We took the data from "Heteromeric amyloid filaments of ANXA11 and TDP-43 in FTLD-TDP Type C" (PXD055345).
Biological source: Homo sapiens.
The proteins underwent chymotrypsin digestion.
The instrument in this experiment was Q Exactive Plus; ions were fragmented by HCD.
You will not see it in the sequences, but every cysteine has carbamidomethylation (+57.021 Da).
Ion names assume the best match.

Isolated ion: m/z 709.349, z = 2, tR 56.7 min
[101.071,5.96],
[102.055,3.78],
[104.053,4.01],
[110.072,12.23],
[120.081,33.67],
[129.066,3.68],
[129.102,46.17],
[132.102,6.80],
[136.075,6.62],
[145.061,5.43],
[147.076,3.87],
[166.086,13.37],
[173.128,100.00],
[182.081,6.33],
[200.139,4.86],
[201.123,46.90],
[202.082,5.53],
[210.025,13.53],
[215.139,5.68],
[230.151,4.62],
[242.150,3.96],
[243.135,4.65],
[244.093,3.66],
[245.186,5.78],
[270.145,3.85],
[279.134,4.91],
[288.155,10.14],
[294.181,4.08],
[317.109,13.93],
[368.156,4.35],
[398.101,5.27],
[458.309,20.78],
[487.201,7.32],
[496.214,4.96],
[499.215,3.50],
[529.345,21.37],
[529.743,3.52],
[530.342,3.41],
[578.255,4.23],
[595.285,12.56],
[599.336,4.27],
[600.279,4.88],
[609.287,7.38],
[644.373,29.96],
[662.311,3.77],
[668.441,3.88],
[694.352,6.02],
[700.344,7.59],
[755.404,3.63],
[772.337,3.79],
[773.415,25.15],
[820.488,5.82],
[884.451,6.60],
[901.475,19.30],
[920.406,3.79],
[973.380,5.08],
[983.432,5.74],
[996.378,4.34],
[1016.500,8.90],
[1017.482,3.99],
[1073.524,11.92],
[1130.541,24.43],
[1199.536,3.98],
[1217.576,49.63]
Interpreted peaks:
132.102  y1
245.186  y2
458.309  y4
529.345  y5
644.373  y6
773.415  y7
901.475  y8
1016.500  y9
1073.524  y10
1130.541  y11
1217.576  y12
609.287  y12^2
201.123  b2
288.155  b3
755.404  y7-H2O
884.451  y8-NH3
270.145  b3-H2O
499.215  b6-H2O
578.255  b12-H2O^2
173.128  a2
700.344  precursor-H2O^2
129.066  AG internal
145.061  SG internal
202.082  SGG internal
244.093  DQ internal
317.109  SGGD internal
101.071  immonium Q
102.055  immonium E
Potential peptides:
1. SLSGGDQEDAGRIL (prob. 0.99)
Mods: none | Share of listed intensity explained: 63% | Protein match: N-acetyl-D-glucosamine kinase (NAGK, Q9UJ70) | Position in protein: 74-87 | Taxon: Homo sapiens | Neutral mass: 1416.683 Da